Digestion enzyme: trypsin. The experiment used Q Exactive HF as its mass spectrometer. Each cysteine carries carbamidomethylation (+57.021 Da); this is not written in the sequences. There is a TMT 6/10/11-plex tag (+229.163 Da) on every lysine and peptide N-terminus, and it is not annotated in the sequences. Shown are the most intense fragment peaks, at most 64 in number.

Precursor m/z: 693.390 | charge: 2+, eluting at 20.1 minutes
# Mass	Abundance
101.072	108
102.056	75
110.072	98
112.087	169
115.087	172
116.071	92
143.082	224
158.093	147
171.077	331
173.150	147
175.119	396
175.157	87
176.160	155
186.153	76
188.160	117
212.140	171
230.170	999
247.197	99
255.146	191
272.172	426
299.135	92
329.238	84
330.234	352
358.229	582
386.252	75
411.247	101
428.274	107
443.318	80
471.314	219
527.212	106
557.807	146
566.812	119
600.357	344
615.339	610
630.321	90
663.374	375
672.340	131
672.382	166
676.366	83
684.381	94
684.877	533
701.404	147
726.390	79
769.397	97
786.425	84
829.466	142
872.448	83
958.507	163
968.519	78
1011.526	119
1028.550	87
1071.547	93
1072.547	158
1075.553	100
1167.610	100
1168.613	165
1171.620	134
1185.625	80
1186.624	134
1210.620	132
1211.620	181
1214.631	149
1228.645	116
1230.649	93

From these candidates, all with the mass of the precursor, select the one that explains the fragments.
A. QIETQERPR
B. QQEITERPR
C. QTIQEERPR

Best fit: A
b and y ions with a match: 12 for A, 9 for B and 8 for C.

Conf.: secure
Ions assigned: 101.072 (imm. Q) | 102.056 (imm. E) | 112.087 (imm. R-NH3) | 158.093 (y_1-NH3) | 175.119 (y_1) | 230.170 (whole tag) | 255.146 (y_2-NH3) | 272.172 (y_2) | 330.234 (a_1) | 358.229 (b_1) | 411.247 (y_3-NH3) | 428.274 (y_3) | 443.318 (a_2) | 471.314 (b_2) | 557.807 (b_7++) | 600.357 (b_3) | 684.381 (precursor-H2O++) | 684.877 (precursor-NH3++) | 701.404 (b_4) | 769.397 (y_6-NH3) | 786.425 (y_6) | 829.466 (b_5) | 958.507 (b_6) | 1011.526 (y_8-NH3) | 1028.550 (y_8)